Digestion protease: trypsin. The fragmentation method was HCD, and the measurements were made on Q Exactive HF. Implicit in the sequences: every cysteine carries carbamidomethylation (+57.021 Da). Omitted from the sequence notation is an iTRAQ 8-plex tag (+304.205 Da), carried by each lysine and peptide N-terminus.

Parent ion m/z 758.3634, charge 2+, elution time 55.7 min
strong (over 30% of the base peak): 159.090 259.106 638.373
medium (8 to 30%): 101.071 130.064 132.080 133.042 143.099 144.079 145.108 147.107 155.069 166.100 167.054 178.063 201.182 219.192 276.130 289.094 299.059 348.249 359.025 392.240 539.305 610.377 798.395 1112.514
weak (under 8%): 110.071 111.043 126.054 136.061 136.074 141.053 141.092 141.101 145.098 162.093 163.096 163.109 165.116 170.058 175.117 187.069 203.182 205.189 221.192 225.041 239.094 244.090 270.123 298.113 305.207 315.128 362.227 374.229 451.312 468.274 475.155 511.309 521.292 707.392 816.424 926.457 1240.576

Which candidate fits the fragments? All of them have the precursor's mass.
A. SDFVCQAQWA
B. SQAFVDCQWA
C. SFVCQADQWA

Choose C, SFVCQADQWA. The b and y ion matches total 4 for A, 4 for B and 7 for C.

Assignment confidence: high, 99%
Interpreted peaks: 101.071 = immonium Q | 133.042 = immonium C(cam) | 159.090 = immonium W | 276.130 = y2 | 305.207 = whole tag | 315.128 = int QAD | 392.240 = b1 | 475.155 = int CQAD | 511.309 = a2 | 521.292 = b2-H2O | 539.305 = b2 | 610.377 = a3 | 638.373 = b3 | 798.395 = b4 | 926.457 = b5 | 1112.514 = b7 | 1240.576 = b8